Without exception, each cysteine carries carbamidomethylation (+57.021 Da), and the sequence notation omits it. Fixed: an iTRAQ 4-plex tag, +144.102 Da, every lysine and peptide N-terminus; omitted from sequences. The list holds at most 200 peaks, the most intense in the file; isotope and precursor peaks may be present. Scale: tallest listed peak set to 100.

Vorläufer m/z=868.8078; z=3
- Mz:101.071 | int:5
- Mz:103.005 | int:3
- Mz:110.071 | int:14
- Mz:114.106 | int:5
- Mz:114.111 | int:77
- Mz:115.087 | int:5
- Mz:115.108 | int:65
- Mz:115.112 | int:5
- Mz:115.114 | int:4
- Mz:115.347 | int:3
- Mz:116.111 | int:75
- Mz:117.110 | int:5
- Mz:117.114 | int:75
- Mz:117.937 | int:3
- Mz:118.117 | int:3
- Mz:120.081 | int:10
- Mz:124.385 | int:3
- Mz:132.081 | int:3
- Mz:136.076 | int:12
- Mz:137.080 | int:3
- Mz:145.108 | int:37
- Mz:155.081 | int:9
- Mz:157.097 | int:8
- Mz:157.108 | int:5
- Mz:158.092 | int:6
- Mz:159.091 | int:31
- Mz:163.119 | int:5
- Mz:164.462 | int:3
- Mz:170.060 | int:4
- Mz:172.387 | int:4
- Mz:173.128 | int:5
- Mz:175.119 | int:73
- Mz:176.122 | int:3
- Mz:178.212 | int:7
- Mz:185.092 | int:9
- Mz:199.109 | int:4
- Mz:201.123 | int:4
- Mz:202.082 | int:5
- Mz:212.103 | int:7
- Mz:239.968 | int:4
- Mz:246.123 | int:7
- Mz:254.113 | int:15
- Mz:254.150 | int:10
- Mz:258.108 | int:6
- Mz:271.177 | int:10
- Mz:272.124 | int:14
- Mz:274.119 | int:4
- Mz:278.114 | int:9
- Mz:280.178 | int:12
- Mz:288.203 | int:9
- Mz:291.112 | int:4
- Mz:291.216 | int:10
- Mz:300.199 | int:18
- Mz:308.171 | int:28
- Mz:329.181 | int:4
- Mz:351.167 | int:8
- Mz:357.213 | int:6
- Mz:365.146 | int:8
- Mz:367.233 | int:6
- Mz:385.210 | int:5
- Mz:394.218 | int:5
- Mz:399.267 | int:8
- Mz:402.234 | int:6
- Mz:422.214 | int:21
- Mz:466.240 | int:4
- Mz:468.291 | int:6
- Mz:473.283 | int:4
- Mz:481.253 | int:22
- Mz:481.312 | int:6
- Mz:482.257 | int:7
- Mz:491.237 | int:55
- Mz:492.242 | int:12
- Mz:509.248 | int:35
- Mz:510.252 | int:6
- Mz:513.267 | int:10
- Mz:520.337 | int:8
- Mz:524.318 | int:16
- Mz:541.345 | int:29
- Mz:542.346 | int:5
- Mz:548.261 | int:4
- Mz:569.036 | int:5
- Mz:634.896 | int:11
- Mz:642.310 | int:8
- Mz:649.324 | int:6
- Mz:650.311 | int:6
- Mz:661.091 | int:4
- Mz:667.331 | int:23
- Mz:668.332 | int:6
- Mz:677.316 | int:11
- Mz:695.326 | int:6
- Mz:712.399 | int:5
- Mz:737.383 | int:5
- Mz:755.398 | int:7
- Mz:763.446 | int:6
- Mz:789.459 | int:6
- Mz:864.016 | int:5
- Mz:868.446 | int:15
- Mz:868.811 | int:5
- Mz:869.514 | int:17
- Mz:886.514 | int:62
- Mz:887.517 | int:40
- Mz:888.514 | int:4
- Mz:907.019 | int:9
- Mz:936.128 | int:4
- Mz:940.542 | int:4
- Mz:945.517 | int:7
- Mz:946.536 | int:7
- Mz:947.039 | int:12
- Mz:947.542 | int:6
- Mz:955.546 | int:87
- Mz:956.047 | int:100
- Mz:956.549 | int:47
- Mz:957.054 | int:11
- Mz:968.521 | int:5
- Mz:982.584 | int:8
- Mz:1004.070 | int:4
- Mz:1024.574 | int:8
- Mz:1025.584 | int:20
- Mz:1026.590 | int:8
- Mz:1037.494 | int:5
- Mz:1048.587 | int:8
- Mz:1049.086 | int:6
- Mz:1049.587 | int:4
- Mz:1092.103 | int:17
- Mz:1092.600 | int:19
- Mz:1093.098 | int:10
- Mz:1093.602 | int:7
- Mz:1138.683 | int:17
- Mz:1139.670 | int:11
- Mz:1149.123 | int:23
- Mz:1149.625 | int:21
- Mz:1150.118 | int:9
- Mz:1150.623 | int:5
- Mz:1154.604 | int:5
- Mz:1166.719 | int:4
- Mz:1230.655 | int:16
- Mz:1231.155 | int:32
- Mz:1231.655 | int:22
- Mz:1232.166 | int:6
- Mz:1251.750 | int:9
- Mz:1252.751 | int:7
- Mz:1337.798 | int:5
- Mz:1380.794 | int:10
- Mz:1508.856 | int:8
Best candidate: YNSWPSSLQELLRPTFPGVIR
Confidence in the match: secure
Modified residues: only the fixed ones
Elemental formula: C118[13C]3H186N31[15N]O32
Precursor mass error: +1.3 ppm
Backbone bonds with an ion: 12 of 20
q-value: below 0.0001
Protein: UDP-glucose:glycoprotein glucosyltransferase 1 (Uggt1, Q6P5E4)
Position in protein: 470-490
Taxon: Mus musculus
Neutral mass: 2603.402 Da
Order taken from the database: S6-L8, Q9-E10, L11-R13, T15-F16, P17-V19
Peak labels:
956.047	y17++ iso1
955.546	y17++
114.111	tag reporter
116.111	tag reporter
117.114	tag reporter
175.119	y1
115.108	tag reporter
886.514	y8
491.237	b3-H2O
956.549	y17++ iso2
887.517	y8 iso1
145.108	intact tag
509.248	b3
159.091	immonium W
541.345	y5
308.171	b1
667.331	a4
1149.123	y20++
481.253	a3
1149.625	y20++ iso1
422.214	b2
1025.584	y9-NH3
1092.600	y19++ iso1
1092.103	y19++
1138.683	y10-NH3
524.318	y5-NH3
254.113	internal PSS-H2O
272.124	internal PSS
492.242	b3-H2O iso1
136.076	immonium Y
280.178	a1
947.039	y17-NH3++
677.316	b4-H2O
634.896	y11++
957.054	y17++ iso3
1093.098	y19++ iso2
120.081	immonium F
513.267	internal PSSLQ
254.150	internal PGV
1380.794	y12-NH3
271.177	y5++
288.203	y2
1251.750	y11-NH3
907.019	y16++
185.092	internal PS
1150.118	y20++ iso2
155.081	internal PG
1026.590	y9-NH3 iso1
157.097	internal GV
1508.856	y13-NH3
642.310	internal PSSLQE
1048.587	y18++
946.536	y17-H2O++
482.257	a3 iso1
246.123	internal SW-CO
1252.751	y11-NH3 iso1
1093.602	y19++ iso3
695.326	b4
258.108	internal QE
1049.086	y18++ iso1
789.459	y7
947.542	y17-NH3++ iso1
510.252	b3 iso1
668.332	a4 iso1
468.291	internal LRPT
158.092	y1-NH3
367.233	internal PGVI
763.446	y13++
117.110	tag reporter
115.112	tag reporter
114.106	tag reporter
157.108	y1-H2O
868.811	precursor+++
173.128	internal SL-CO
101.071	immonium Q
1150.623	y20++ iso3
394.218	a2
542.346	y5 iso1
385.210	internal PSSL
202.082	internal NS
115.114	tag reporter
1049.587	y18++ iso2
888.514	y8 iso2
329.181	internal SLQ
199.109	internal PT
274.119	internal SW
201.123	internal SL
176.122	y1 iso1
118.117	tag reporter iso1
137.080	immonium Y iso1

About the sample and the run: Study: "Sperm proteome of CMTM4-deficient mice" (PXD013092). Sample origin: Mus musculus. The sample: material: sperm; itraq mix: Cmtm4 knockout and wild type. Digestion of the proteins employed trypsin. Tandem mass spectra were obtained on Q Exactive.